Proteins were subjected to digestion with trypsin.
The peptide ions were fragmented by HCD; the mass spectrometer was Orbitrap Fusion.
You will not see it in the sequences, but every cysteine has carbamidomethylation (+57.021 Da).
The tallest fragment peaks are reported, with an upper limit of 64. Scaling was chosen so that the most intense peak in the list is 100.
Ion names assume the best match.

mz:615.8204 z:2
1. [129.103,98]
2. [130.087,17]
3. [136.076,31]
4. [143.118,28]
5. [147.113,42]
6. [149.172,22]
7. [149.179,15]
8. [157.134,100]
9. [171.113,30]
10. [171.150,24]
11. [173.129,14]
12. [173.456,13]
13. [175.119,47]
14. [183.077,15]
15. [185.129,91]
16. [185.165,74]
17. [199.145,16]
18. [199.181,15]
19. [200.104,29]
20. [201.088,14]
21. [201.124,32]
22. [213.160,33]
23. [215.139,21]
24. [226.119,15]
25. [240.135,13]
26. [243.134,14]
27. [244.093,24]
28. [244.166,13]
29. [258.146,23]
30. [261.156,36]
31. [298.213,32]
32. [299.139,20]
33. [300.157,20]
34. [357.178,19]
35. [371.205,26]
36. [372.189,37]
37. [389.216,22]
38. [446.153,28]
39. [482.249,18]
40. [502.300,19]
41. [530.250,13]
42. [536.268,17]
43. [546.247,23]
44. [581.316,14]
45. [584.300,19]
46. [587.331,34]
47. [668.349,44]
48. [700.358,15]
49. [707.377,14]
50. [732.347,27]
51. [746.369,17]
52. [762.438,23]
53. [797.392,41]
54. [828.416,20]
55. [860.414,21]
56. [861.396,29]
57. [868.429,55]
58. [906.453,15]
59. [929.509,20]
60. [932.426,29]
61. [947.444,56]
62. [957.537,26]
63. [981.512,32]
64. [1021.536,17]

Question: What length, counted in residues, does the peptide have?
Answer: 11 amino acid residues.

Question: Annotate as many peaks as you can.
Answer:
129.10	y(1)-H2O
130.09	y(1)-NH3
143.12	a(2)
147.11	y(1)
171.11	b(2)
261.16	y(2)
371.21	y(3)-H2O
372.19	y(3)-NH3
389.22	y(3)
502.30	y(4)
746.37	y(6)
860.41	y(7)
947.44	y(8)

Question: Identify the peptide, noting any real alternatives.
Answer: LGISNEDIQNK, 99%
Apparently also in the isolation window: AILAESVSM(ox)HR, charge 2, m/z 615.32; its peaks: y(1) 175.12, b(2) 185.13, b(3) 298.21, y(4) 546.25, y(6) 732.35, y(7) 861.40, y(8) 932.43